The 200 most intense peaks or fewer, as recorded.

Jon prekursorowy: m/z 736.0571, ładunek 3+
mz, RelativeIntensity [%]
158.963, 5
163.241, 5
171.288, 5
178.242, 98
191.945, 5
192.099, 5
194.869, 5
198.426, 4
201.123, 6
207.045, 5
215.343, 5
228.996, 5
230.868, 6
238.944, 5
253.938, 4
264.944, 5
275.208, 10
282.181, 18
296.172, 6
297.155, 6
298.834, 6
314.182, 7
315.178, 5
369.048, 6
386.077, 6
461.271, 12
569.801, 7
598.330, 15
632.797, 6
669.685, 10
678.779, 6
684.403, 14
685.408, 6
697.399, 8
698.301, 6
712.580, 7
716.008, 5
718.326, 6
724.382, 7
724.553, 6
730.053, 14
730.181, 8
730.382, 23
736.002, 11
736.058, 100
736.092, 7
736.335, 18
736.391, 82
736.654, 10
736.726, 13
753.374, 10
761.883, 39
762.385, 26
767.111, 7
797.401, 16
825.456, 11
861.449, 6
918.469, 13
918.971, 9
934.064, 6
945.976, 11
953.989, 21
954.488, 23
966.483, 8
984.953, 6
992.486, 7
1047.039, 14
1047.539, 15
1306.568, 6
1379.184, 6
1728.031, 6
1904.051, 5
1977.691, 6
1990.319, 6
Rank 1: LSVANKAPGTEGQQQVHGEKK, firm
Elemental formula: C93H156N30O32 | Calculated mass: 2205.1502 Da | Precursor mass error: -0.3 ppm | Intensity explained: 59% | Observed mass: 2205.149 Da | Order taken from the database: P8-E11, G12-Q14, G18-E19
Annotation:
b2	201.123
y2	275.208
b3-H2O	282.181
int(ANK)	314.182
y4	461.271
y10^2	569.801
y5	598.330
b7	684.403
b7 iso1	685.408
y6	697.399
precursor-H2O^3	730.053
precursor-NH3^3	730.382
precursor^3	736.058
precursor^3 iso1	736.391
precursor^3 iso2	736.726
y14-NH3^2	753.374
y14^2	761.883
y14^2 iso1	762.385
y15^2	797.401
y7	825.456
y16^2	861.449
y17^2	918.469
y17^2 iso1	918.971
y18^2	953.989
y18^2 iso1	954.488
b19^2	966.483
y20^2	1047.039
y20^2 iso1	1047.539

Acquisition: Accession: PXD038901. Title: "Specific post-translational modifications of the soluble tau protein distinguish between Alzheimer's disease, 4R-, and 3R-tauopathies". Biological source: Homo sapiens. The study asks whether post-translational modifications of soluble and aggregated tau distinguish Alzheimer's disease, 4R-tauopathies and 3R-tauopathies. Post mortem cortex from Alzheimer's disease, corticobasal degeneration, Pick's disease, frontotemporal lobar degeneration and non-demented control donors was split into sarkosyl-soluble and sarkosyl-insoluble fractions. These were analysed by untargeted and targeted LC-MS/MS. Conditions of this sample: material: post mortem brain cortex. Enzyme used for proteolysis: trypsin. Instrument: Orbitrap Fusion Lumos, HCD.